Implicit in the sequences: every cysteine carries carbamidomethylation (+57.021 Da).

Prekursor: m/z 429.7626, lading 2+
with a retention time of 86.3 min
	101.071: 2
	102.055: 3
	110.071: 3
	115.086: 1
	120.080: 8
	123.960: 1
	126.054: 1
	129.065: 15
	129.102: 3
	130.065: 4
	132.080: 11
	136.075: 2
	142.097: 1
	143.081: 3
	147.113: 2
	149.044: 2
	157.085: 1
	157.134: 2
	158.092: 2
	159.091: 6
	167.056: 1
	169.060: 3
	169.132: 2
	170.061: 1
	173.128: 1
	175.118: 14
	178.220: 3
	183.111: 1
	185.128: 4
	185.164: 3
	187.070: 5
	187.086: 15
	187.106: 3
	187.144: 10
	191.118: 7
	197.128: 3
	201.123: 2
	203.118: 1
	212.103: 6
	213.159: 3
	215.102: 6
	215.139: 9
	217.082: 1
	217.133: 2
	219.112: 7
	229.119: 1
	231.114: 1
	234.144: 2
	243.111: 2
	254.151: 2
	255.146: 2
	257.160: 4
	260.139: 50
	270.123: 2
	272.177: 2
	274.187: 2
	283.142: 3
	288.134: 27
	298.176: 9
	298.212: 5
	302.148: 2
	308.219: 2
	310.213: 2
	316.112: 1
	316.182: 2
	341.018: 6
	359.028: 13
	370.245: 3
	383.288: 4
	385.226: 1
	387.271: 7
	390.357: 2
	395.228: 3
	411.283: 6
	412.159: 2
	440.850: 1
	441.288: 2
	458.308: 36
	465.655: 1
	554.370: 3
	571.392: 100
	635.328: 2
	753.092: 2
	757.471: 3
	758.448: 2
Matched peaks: 175.118 = y1 | 274.187 = y2 | 387.271 = y3 | 458.308 = y4 | 571.392 = y5 | 757.471 = y6 | 288.134 = b2 | 158.092 = y1-NH3 | 257.160 = y2-NH3 | 370.245 = y3-NH3 | 554.370 = y5-NH3 | 270.123 = b2-H2O | 260.139 = a2 | 157.134 = internal LA-CO | 185.128 = internal LA | 185.164 = internal LV-CO | 213.159 = internal LV | 298.212 = internal LAL | 159.091 = imm(W)
Sequences that fit:
  TWLALVR (99%)
Elemental formula: C41H67N11O9
Precursor error: -1.9 ppm
From protein: Palmitoyl thioesterase CPT1C (CPT1C, Q8TCG5)
Taxon: Homo sapiens
Measured neutral mass: 857.511 Da
Order not shown by the fragments: none

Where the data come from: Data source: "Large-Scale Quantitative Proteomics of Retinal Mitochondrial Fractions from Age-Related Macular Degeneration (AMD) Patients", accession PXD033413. Material from Homo sapiens was analysed. Sample conditions: material: retinal pigment epithelium, organelle-enriched fraction; clinical group: early AMD (Minnesota Grading System stage 2). The protein sample was treated with trypsin for digestion. The data come from Orbitrap Fusion Lumos.